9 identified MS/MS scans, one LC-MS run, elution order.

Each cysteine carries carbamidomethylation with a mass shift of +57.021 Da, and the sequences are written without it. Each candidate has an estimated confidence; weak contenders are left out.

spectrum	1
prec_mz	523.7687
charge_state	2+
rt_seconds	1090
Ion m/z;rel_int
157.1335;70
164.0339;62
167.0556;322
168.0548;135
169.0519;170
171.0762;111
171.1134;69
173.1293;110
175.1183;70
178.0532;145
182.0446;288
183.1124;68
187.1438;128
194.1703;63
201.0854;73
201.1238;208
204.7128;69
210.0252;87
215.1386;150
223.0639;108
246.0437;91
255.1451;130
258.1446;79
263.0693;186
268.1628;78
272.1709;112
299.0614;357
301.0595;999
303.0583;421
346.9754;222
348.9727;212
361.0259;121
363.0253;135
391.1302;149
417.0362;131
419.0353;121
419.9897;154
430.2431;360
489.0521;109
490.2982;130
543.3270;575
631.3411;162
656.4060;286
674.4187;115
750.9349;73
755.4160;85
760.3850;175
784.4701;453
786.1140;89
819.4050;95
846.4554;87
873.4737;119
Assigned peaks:
175.1183: y1 +R
272.1709: y2 +P
430.2431: y4 +SA
543.3270: y5 +L
656.4060: y6 +I
784.4701: y7 +Q
263.0693: b2 +DM(ox)
391.1302: b3 +Q
255.1451: y2-NH3
Peptide candidates:
- DM(ox)QILSAPR	secure, 99%
Molecular formula: C43H75N13O15S | Residues the ladder does not order: D1-M2, S6-A7

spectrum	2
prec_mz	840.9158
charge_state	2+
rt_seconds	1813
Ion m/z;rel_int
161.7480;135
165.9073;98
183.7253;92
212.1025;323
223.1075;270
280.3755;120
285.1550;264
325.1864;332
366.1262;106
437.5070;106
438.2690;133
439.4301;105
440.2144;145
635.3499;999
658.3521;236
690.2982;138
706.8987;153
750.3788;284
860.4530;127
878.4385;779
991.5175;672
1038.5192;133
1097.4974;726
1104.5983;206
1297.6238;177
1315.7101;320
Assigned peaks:
635.3499: y5
750.3788: y6 +D
878.4385: y7 +Q
991.5175: y8 +I
1104.5983: y9 +L
1315.7101: y11 +PN
658.3521: y11++
366.1262: b3 +SYD
690.2982: b6 +PNL
223.1075: a2
212.1025: int. PN
325.1864: int. PNL
438.2690: int. PNLI
440.2144: int. DPNL
Peptide candidates:
- SYDPNLIQDPTVYR	probable, 90%
Molecular formula: C75H113N19O25 | Residues the ladder does not order: S1-D3, P4-N5, P10-R14

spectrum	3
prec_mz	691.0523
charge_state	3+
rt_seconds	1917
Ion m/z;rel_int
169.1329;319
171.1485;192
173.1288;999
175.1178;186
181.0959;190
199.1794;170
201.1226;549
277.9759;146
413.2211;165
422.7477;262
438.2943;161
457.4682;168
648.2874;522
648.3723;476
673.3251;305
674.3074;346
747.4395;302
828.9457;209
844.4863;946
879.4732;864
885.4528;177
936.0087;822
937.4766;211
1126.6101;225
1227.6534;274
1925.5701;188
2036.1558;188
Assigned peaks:
175.1178: y1 +R
648.3723: y6
747.4395: y7 +V
844.4863: y8 +P
422.7477: y8++
828.9457: y15++
879.4732: y16++ +T
936.0087: y17++ +L
201.1226: b2 +SL
1126.6101: b10
1227.6534: b11 +T
173.1288: a2
Peptide candidates:
- SLLTVRPETETPVSSVSIR	probable, 90%
Molecular formula: C89H155N25O31 | Residues the ladder does not order: S1-L2, V5-E10, S14-I18

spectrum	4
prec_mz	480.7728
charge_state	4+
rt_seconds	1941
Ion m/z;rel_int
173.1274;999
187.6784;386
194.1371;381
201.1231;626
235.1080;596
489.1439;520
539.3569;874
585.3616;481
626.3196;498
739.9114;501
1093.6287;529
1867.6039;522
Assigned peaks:
173.1274: y3++ +VVK
539.3569: y5 +PP
1093.6287: y9
739.9114: y13++
201.1231: int. SL
Peptide candidates:
- IQSLAEGKPWRDPPVVK	probable, 90%
Molecular formula: C88H142N24O24 | Residues the ladder does not order: I1-L4, A5-K8, P9-D12, V15-K17

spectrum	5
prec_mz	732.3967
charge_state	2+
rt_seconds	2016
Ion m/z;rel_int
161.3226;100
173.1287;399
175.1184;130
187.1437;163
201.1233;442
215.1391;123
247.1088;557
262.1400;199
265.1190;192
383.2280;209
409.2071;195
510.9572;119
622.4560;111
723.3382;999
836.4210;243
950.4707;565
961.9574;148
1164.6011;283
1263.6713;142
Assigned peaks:
175.1184: y1 +R
723.3382: y7
836.4210: y8 +L
950.4707: y9 +N
1164.6011: y11 +TL
1263.6713: y12 +V
201.1233: b2 +SI
383.2280: b4-H2O
173.1287: a2
187.1437: int. TL-CO
215.1391: int. TL
Peptide candidates:
- SIVTLNLPSYGSGR	probable, 90%
Molecular formula: C64H106N18O21 | Residues the ladder does not order: S1-I2, T4-L5, P8-G13

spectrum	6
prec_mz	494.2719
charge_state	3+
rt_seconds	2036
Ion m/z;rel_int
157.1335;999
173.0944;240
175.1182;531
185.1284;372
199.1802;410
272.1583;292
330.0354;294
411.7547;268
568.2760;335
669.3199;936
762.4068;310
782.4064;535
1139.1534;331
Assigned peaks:
175.1182: y1 +R
568.2760: y4 +YTE
669.3199: y5 +T
782.4064: y6 +I
185.1284: b2 +AL
157.1335: a2
272.1583: int. SAI
Peptide candidates:
- ALTAASAIITYTER	probable, 90%
Molecular formula: C65H109N17O22 | Residues the ladder does not order: A1-L2, T3-I8, Y11-E13

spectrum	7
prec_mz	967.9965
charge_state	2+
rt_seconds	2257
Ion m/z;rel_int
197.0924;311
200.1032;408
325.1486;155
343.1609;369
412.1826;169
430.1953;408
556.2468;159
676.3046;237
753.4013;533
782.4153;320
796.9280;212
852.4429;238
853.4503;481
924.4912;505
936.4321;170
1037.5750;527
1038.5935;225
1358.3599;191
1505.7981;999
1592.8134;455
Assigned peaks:
782.4153: y6
853.4503: y7 +A
924.4912: y8 +A
1037.5750: y9 +L
1505.7981: y13
753.4013: y13++
343.1609: b3 +(ac)-TAQ
430.1953: b4 +S
197.0924: b2-H2O
325.1486: b3-H2O
412.1826: b4-H2O
200.1032: int. AQ
Peptide candidates:
- (ac)-TAQSPEEILAAHLEQQK	probable, 90%
Molecular formula: C83H135N23O30 | Residues the ladder does not order: T1-Q3, P5-I8, H12-K17

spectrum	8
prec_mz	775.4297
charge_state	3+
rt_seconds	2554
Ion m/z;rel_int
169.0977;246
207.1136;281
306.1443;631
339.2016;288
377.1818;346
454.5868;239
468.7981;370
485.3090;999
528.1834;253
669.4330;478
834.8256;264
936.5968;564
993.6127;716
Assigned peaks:
485.3090: y5
669.4330: y7 +AI
936.5968: y10 +PAV
468.7981: y10++
993.6127: y11 +G
306.1443: b3 +SFA
377.1818: b4 +A
207.1136: a2
169.0977: int. PA
339.2016: int. IGPA
Peptide candidates:
- SFAAVGVDPAVM(ox)GIGPAVAIPAAVK	probable, 90%
Molecular formula: C106H174N26O30S | Residues the ladder does not order: S1-A3, V5-I14, P16-V18, A19-I20, P21-K25

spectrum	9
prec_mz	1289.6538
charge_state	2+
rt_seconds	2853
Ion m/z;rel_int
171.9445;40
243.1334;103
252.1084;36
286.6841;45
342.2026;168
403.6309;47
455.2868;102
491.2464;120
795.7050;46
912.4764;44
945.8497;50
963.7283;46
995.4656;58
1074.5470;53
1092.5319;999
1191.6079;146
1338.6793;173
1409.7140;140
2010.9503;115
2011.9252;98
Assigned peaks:
491.2464: y5
995.4656: y10
1092.5319: y11 +P
1191.6079: y12 +V
1338.6793: y13 +F
1409.7140: y14 +A
2010.9503: y21
243.1334: b2 +IE
342.2026: b3 +V
455.2868: b4 +L
Peptide candidates:
- IEVLLGSDDGGLAFVPGNFSVSAGEK	probable, 90%
Molecular formula: C115H180N28O39 | Residues the ladder does not order: I1-E2, G6-L12, G17-V21, S22-K26

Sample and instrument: Sample: Nicotiana benthamiana. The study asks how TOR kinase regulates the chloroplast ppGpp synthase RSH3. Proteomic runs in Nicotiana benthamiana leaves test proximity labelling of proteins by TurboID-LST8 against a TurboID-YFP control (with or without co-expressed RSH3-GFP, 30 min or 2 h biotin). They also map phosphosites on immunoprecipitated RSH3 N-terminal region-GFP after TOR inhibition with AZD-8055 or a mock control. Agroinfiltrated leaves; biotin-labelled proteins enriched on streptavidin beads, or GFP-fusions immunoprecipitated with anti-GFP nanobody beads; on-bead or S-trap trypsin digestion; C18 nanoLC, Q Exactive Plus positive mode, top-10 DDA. Proteolysis: trypsin. Which fragmentation method? HCD.